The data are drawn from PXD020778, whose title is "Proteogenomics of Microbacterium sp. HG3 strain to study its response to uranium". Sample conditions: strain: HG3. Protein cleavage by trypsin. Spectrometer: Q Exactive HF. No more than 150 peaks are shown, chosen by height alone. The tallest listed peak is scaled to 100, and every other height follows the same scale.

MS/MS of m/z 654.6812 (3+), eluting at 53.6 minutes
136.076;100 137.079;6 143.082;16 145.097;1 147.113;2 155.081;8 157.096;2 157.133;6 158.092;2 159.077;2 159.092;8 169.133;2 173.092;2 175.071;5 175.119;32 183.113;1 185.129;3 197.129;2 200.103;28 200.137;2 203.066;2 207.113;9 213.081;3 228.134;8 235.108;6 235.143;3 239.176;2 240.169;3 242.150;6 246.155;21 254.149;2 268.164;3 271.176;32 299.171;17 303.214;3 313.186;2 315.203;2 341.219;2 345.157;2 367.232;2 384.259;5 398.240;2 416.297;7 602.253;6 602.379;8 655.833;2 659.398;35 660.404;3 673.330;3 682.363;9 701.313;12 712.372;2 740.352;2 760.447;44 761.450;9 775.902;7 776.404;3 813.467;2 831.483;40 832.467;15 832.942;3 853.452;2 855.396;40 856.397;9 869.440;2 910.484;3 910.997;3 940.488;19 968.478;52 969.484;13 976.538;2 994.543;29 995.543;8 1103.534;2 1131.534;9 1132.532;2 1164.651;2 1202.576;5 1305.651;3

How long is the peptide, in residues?
The peptide has 17 residues.

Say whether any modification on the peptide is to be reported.
Modifications to report: none.

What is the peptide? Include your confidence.
1. DSNERVPGIYATGWIKR: 99%

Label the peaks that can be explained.
136.076 Y immonium
968.478 b9
760.447 y6
831.483 y7
855.396 b8
659.398 y5
175.119 y1
994.543 y8
940.488 a9
969.484 b9 isotope
701.313 b6
207.113 internal YA-CO
1131.534 b10
761.450 y6 isotope
856.397 b8 isotope
995.543 y8 isotope
602.379 y4
159.092 W immonium
155.081 internal PG
416.297 y3
235.108 internal YA
137.079 Y immonium isotope
602.253 b5
175.071 a2
1202.576 b11
268.164 internal PGI
303.214 y2
673.330 a6
660.404 y5 isotope
158.092 y1-NH3
813.467 y7-H2O
345.157 internal TGW
197.129 internal VP
173.092 internal AT
169.133 internal VP-CO
1164.651 y10
203.066 b2
976.538 y8-H2O
254.149 internal VPG
1132.532 b10 isotope
367.232 internal VPGI
159.077 internal TG
200.137 y3-NH3²⁺
145.097 internal AT-CO

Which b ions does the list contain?
b2, b5, b6, b8, b9, b10 and b11.

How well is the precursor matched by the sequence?
Error in ppm: +5.0 (calculated m/z 654.6779).